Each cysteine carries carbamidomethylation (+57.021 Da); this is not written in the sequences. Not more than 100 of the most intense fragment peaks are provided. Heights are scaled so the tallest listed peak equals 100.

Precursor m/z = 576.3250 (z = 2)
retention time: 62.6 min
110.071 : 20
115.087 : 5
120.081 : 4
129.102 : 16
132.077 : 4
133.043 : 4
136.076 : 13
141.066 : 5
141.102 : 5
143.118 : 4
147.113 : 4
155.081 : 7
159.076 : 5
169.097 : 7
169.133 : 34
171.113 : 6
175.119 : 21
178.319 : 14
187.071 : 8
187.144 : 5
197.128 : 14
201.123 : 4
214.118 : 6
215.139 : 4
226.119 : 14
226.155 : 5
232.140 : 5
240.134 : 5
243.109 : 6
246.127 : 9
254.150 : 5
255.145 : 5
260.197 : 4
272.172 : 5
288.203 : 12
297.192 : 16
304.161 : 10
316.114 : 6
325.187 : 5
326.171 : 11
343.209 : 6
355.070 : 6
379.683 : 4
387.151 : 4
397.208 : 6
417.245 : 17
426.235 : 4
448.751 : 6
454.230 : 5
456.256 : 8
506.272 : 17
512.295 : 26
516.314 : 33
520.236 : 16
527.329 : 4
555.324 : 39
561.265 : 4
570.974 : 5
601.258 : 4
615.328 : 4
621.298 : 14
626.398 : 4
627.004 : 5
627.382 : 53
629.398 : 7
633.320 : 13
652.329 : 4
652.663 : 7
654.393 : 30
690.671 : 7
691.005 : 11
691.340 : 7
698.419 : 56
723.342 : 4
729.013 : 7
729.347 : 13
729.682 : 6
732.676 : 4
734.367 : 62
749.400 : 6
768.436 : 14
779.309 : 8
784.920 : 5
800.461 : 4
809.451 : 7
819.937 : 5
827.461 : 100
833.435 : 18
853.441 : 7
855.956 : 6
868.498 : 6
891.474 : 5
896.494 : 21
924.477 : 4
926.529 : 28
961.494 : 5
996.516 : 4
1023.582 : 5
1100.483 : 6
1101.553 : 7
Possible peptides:
1) AGPVEAPLLER: 99%
Precursor error: +0.7 ppm
Share of listed intensity explained: 34%
Backbone bonds with an ion: 8 of 10
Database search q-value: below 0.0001
Measured neutral mass: 1150.635 Da
Residues whose order the peaks leave open: A1-G2, P7-L8
Assignments: 827.461 y7, 698.419 y6, 627.382 y5, 926.529 y8, 512.295 y9^2, 175.119 y1, 417.245 y3, 297.192 a4, 226.119 b3, 326.171 int(PVE), 304.161 y2, 809.451 y7-H2O, 397.208 int(PVEA), 454.230 b5, 254.150 int(GPV), 325.187 b4, 1023.582 y9, 426.235 a5

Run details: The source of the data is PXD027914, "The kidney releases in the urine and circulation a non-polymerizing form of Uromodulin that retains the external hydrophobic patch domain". Recorded for this sample: organism: Homo sapiens; method: Orbitrap Fusion Lumos, trypsin digest, EThcD. Proteolysis: trypsin. Fragmentation = HCD.